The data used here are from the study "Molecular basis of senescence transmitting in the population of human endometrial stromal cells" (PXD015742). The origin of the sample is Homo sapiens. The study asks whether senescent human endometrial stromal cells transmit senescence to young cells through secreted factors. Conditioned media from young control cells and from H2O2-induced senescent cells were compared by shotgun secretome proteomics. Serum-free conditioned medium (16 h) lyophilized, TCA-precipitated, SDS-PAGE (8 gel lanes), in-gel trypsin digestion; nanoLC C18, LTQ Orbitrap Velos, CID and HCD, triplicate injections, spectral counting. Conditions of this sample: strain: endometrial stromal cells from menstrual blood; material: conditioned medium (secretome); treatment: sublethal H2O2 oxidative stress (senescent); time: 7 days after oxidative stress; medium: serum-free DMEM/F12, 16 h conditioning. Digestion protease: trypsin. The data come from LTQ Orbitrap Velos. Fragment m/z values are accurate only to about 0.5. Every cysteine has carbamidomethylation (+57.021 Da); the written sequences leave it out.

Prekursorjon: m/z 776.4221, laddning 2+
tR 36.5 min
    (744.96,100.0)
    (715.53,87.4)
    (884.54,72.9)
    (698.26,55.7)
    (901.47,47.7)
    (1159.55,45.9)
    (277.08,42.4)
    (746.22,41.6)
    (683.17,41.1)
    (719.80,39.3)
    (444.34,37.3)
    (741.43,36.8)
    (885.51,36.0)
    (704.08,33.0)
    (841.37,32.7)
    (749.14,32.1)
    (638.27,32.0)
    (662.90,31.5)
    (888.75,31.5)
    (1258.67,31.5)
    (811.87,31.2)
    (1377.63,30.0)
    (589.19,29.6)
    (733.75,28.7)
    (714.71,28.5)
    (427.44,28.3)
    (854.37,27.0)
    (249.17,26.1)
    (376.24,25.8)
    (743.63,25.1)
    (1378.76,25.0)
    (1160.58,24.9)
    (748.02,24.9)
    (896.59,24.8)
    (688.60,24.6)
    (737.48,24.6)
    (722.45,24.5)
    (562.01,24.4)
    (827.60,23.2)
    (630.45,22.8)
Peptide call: IYVFQGEAAEIRR
Match probability: 0.99
PTMs: none
Chemical formula: C70H110N20O20
Monoisotopic mass: 1550.8205 Da
Precursor error: +5.9 ppm
Intensity explained: 30%
Bond coverage: 7 of 12
Protein match: Chondroitin sulfate proteoglycan 4 (CSPG4, Q6UVK1)
Protein's organism: Homo sapiens
Measured neutral mass: 1550.830 Da
Stretches of unproven order: F4-Q5, G6-E7, A8-E10, I11-R12
Labelled peaks: 249.17 a2 | 277.08 b2 | 376.24 b3 | 444.34 y3 | 589.19 y10++ | 638.27 y11++ | 715.53 y6 | 719.80 y12++ | 901.47 y8 | 1377.63 b12 | 1378.76 b12 isotope